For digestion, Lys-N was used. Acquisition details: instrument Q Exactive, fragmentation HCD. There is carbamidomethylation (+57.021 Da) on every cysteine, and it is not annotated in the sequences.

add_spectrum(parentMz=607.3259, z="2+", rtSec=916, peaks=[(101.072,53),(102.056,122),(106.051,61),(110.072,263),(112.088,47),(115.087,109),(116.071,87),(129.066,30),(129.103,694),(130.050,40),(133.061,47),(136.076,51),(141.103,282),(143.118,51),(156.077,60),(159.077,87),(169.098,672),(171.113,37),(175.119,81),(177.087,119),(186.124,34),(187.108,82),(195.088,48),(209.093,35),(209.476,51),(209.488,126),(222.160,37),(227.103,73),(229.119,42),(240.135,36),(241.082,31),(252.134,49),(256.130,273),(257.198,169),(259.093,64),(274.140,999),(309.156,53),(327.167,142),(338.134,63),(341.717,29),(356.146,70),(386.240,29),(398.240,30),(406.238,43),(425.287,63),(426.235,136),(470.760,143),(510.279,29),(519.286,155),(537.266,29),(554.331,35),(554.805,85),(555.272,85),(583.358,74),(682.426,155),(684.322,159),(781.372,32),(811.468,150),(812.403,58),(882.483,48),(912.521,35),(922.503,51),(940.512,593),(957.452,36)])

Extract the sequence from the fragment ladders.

The precursor has m/z 607.3259 and charge 2+, which gives a neutral mass of 1212.637 Da.

y ions, from the C-terminus, starting at water plus a proton (19.018):
y1 106.051: +87.033 = S
y2 177.087: +71.036 = A
y3 274.140: +97.053 = P
y? 957.452: +683.312 = residues not identified by this step
Last y -> MH+ (whole peptide): 256.19 = maybe K + K

The b-ion series, read from the N-terminus, with a start of 1.007 (one proton):
b2 257.198: +256.191 = maybe K + K
b4 425.287: +168.089 = a gap that could be A + P
b6 583.358: +158.071 = a gap that could be A + S, or G + T
b7 682.426: +99.068 = V
b8 811.468: +129.042 = E
b9 940.512: +129.044 = E
The last b ion falls 255.12 short of MH+ minus water, which corresponds to residues not identified by this step

Partial sequence: [256.191 Da][168.089 Da][158.071 Da]VEEPAS.

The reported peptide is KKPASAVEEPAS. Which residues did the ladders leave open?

KK weighs 256.190, for the gap of 256.191.
PA weighs 168.090, for the gap of 168.089.
SA weighs 158.069, for the gap of 158.071.
Whole peptide: calculated 1212.635 Da, measured 1212.637.

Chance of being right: 99%
Ion assignments: 102.06: imm(E); 106.05: y_1; 141.10: internal-PA-CO; 143.12: internal-AV-CO; 159.08: y_2-H2O; 169.10: internal-PA; 171.11: internal-AV; 177.09: y_2; 209.09: internal-EP-H2O; 227.10: internal-EP; 229.12: internal-VE; 241.08: internal-EE-H2O; 256.13: y_3-H2O; 257.20: b_2; 259.09: internal-EE; 274.14: y_3; 327.17: internal-PASA; 338.13: internal-EEP-H2O; 341.72: b_7++; 356.15: internal-EEP; 406.24: b_8++; 425.29: b_4; 426.24: internal-PASAV; 470.76: b_9++; 510.28: b_10-H2O++; 519.29: b_10++; 554.81: b_11++; 583.36: b_6; 682.43: b_7; 684.32: y_7-H2O; 811.47: b_8; 912.52: a_9; 922.50: b_9-H2O; 940.51: b_9; 957.45: y_10